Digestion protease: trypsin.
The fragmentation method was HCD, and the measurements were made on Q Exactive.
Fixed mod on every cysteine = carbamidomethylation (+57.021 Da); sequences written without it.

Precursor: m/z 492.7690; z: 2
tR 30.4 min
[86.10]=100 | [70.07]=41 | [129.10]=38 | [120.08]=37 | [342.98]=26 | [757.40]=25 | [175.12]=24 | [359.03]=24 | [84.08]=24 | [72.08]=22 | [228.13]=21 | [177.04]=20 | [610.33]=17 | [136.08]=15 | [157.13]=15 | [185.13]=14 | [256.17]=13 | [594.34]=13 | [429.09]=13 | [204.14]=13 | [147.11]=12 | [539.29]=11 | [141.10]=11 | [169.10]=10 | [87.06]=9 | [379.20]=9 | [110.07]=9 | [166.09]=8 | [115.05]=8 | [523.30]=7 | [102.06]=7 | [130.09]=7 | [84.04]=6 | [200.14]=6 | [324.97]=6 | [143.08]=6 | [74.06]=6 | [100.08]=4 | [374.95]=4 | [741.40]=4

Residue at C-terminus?
Lysine, i.e. K.

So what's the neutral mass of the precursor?
Multiplying (m/z − 1.00728) by 2 gives a neutral mass of 983.523 Da.

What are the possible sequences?
NLFSRYGK
Estimated confidence: firm

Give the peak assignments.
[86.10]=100 [imm L/I] | [70.07]=41 [?] | [129.10]=38 [y1-H2O+] | [120.08]=37 [imm F] | [342.98]=26 [?] | [757.40]=25 [y6+] | [175.12]=24 [?] | [359.03]=24 [?] | [84.08]=24 [imm K-NH3] | [72.08]=22 [?] | [228.13]=21 [b2+] | [177.04]=20 [?] | [610.33]=17 [y5+] | [136.08]=15 [imm Y] | [157.13]=15 [?] | [185.13]=14 [?] | [256.17]=13 [?] | [594.34]=13 [?] | [429.09]=13 [?] | [204.14]=13 [y2+] | [147.11]=12 [y1+] | [539.29]=11 [?] | [141.10]=11 [?] | [169.10]=10 [?] | [87.06]=9 [a1+] | [379.20]=9 [y6++] | [110.07]=9 [?] | [166.09]=8 [?] | [115.05]=8 [?] | [523.30]=7 [y4+] | [102.06]=7 [?] | [130.09]=7 [y1-NH3+] | [84.04]=6 [?] | [200.14]=6 [a2+] | [324.97]=6 [?] | [143.08]=6 [?] | [74.06]=6 [?] | [100.08]=4 [?] | [374.95]=4 [?] | [741.40]=4 [?]

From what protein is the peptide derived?
Scaffold attachment factor B1 (Safb, D3YXK2), residues 446 to 453.